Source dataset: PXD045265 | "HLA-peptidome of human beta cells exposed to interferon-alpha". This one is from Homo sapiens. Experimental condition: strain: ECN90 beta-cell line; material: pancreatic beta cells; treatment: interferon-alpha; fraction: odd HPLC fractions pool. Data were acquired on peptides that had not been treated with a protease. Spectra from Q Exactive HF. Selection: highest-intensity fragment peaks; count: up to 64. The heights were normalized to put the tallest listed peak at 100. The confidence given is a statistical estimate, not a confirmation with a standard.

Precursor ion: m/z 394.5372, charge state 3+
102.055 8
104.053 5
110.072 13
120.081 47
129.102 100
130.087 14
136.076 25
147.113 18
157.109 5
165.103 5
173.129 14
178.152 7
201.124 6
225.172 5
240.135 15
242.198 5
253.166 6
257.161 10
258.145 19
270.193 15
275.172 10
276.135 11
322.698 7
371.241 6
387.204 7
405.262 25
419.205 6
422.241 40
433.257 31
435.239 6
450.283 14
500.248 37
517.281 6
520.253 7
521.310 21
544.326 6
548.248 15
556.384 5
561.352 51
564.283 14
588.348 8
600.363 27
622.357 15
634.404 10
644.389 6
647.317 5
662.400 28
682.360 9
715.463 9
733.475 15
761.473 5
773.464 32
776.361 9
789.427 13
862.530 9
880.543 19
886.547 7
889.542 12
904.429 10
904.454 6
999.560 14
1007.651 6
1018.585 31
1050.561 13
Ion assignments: 682.360 -> y5, 270.193 -> b2 +LR, 500.248 -> b4 +DD, 647.317 -> b5 +F, 776.361 -> b6 +E, 904.454 -> b7 +K, 517.281 -> y4-H2O, 253.166 -> b2-NH3, 242.198 -> a2, 102.055 -> Imm-E, 104.053 -> Imm-M, 120.081 -> Imm-F
Proposed peptide: LRDDFEKKM, 99%
Chemical formula: C51H84N14O16S; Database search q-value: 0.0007; Protein match: Thyroid hormone receptor-associated protein 3 (THRAP3, Q9Y2W1); Order not shown by the fragments: L1-R2, K8-M9